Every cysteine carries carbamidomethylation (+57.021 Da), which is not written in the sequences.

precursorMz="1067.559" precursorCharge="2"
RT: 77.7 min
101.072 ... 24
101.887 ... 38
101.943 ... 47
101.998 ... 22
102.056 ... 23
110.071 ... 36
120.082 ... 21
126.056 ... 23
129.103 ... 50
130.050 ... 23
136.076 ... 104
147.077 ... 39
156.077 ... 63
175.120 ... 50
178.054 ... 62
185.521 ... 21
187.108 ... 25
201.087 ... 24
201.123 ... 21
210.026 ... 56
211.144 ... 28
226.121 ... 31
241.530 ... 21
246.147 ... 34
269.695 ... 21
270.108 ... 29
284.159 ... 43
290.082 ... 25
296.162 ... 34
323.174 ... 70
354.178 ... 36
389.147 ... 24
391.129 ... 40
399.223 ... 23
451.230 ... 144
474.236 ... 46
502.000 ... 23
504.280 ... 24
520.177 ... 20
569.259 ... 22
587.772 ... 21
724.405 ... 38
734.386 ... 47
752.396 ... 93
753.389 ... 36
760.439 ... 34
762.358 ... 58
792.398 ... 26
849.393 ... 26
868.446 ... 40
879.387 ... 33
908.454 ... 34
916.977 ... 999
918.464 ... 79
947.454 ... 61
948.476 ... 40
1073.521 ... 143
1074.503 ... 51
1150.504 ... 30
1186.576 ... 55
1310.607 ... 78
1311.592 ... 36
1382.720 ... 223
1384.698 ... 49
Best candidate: TSLPPQQPVLPVDEESLER
Confidence: 0.90
Modifications: none
Formula: C93H152N24O33
Calculated monoisotopic mass: 2133.0954 Da
Cleavages seen: 8 of 18
Source protein: S1 motif domain-containing protein (AXG93_4080s1040, A0A176VUZ3)
Observed mass: 2133.103 Da
Marked peaks: 916.977 y16 2+, 1382.720 y12, 451.230 PPQQ internal, 1073.521 y9, 752.396 b7, 323.174 PPQ internal, 762.358 y6, 1186.576 y10, 175.120 y1, 734.386 b7-H2O, 284.159 b3-H2O, 868.446 y15 2+, 724.405 a7, 354.178 PQQ internal, 908.454 y16-NH3 2+, 226.121 PQ internal, 211.144 LP internal, 504.280 y4, 101.072 Imm-Q, 399.223 b4, 102.056 Imm-E, 201.123 SL internal

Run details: The sample was prepared from Marchantia polymorpha. Digestion was done with trypsin. Instrument: Q Exactive, HCD.